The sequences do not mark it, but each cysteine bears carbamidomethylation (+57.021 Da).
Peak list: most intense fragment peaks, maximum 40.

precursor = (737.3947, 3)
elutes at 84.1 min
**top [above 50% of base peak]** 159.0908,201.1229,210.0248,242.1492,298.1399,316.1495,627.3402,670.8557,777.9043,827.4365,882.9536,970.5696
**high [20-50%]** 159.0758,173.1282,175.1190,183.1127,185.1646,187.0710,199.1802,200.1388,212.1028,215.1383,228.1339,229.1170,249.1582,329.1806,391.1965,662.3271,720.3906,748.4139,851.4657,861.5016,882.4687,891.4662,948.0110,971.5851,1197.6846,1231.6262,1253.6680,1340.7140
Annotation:
  173.1282 int SL-CO
  175.1190 y1
  183.1127 int SL-H2O
  200.1388 int QV-CO
  201.1229 int SL
  228.1339 int QV
  242.1492 int LQ
  298.1399 b3-H2O
  316.1495 b3
  627.3402 y11(2+)
  670.8557 y12(2+)
  720.3906 y13(2+)
  748.4139 y6
  777.9043 y14(2+)
  827.4365 y15(2+)
  861.5016 y7
  882.4687 y16-H2O(2+)
  882.9536 y16-NH3(2+)
  891.4662 y16(2+)
  948.0110 y17(2+)
  1253.6680 y11
  1340.7140 y12
Leading candidate: DSLLQVN[Deamidated]VSGPTHLNAQFLR (prob. 90%)
Calculated mass: 2209.1491 Da
Share of listed intensity explained: 65%
Cleavages seen: 10 of 19
Order not shown by the fragments: D1-L3, G10-H13, N15-L19

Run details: Species: Homo sapiens. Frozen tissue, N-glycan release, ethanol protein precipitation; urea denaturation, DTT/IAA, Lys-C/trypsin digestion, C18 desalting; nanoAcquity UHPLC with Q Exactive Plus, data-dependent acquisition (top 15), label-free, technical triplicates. Sample details: material: lung tissue; clinical group: adjacent non-malignant lung tissue; method: nanoLC-MS/MS, Q Exactive Plus, data-dependent, label-free. Note that fragmentation was by HCD.